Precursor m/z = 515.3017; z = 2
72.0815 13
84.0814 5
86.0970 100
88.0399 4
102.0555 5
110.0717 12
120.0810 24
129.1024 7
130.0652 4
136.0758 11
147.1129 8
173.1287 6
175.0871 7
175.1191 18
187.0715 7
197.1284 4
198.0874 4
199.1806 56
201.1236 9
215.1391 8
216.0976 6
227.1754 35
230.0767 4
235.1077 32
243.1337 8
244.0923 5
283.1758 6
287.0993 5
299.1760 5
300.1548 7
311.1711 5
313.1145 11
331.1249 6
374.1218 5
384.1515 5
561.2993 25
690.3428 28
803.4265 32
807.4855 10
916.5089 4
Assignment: LLIEGLSER
Conf.: secure, 99%
Calculated monoisotopic mass: 1028.5866 Da
Precursor error: +2.2 ppm
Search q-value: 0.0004
Protein match: Inositol monophosphatase ttx-7 (ttx-7, Q19420)
Location: 59-67
Taxon: Caenorhabditis elegans
Residues the ladder does not order: G5-E8
Peak assignments:
m/z 86.0970: immonium L/I
m/z 102.0555: immonium E
m/z 173.1287: int(LS-CO)
m/z 175.1191: y1
m/z 187.0715: int(EG)
m/z 199.1806: a2
m/z 201.1236: int(LS)
m/z 215.1391: int(IE-CO)
m/z 227.1754: b2
m/z 243.1337: int(IE)
m/z 300.1548: int(IEG)
m/z 561.2993: y5
m/z 690.3428: y6
m/z 803.4265: y7
m/z 916.5089: y8

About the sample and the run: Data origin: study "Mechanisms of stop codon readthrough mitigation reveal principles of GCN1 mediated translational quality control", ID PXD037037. The study covers Caenorhabditis elegans and Homo sapiens. Protease: trypsin. Instrument: Q Exactive HF (fragmentation by HCD).